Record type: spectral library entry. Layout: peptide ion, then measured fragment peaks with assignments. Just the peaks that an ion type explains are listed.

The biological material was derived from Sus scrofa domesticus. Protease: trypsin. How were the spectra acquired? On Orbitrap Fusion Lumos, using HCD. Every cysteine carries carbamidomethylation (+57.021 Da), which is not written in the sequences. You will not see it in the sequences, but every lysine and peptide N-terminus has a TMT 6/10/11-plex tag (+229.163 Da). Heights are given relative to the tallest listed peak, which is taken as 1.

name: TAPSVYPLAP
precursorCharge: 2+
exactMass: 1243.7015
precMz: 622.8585
productMz: [685.408, 230.170, 848.471, 586.340, 136.076, 657.413, 402.255, 183.149, 211.144, 820.476, 116.071, 568.329, 331.218, 187.108, 282.181, 667.398, 558.345, 374.260, 303.223, 830.462, 261.123]
RelativeIntensity: [1.000, 0.743, 0.692, 0.534, 0.488, 0.477, 0.346, 0.326, 0.286, 0.225, 0.188, 0.183, 0.180, 0.170, 0.131, 0.107, 0.071, 0.047, 0.041, 0.039, 0.027]
label: ["b5", "tag ion", "b6", "b4", "Imm-Y", "a5", "b2", "int. PL-CO", "int. PL", "a6", "y1", "b4-H2O", "b1", "y2", "y3-H2O", "b5-H2O", "a4", "a2", "a1", "b6-H2O", "int. YP"]
Estimated confidence: 99%

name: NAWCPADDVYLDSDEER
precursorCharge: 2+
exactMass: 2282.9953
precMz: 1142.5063
productMz: [344.213, 415.250, 230.170, 635.263, 387.255, 175.119, 433.204, 399.151, 304.161, 573.335, 601.330, 316.218, 761.359, 733.365, 1125.503, 284.124, 158.092, 136.076, 1159.503, 287.135, 498.219, 249.160, 203.066, 159.091, 415.193, 330.129, 750.289, 332.109, 302.098, 531.204, 617.252, 329.127, 416.177, 1241.533, 1240.529, 263.139, 548.231, 169.097, 277.154, 141.102, 245.076, 733.264, 863.374]
RelativeIntensity: [1.000, 0.846, 0.720, 0.598, 0.583, 0.565, 0.554, 0.481, 0.450, 0.320, 0.316, 0.306, 0.240, 0.240, 0.196, 0.192, 0.159, 0.145, 0.121, 0.104, 0.099, 0.089, 0.087, 0.087, 0.087, 0.082, 0.076, 0.074, 0.068, 0.061, 0.060, 0.058, 0.057, 0.057, 0.054, 0.051, 0.050, 0.049, 0.049, 0.049, 0.045, 0.045, 0.045]
label: ["b1", "b2", "tag ion", "y5", "a2", "y1", "y3", "int. PADD", "y2", "a3", "b3", "a1", "b4", "a4", "y9", "int. PAD", "y1-NH3", "Imm-Y", "b8", "y2-NH3", "int. PADDV", "int. YL-CO", "int. DS", "Imm-W", "y3-H2O", "int. DDV", "y6", "int. SDE", "int. ADD", "y4-NH3", "y5-H2O", "int. CPA", "y3-NH3", "y10+i", "y10", "int. VY", "y4", "int. PA", "int. YL", "int. PA-CO", "int. DE", "y6-NH3", "y7"]
Estimated confidence: 99%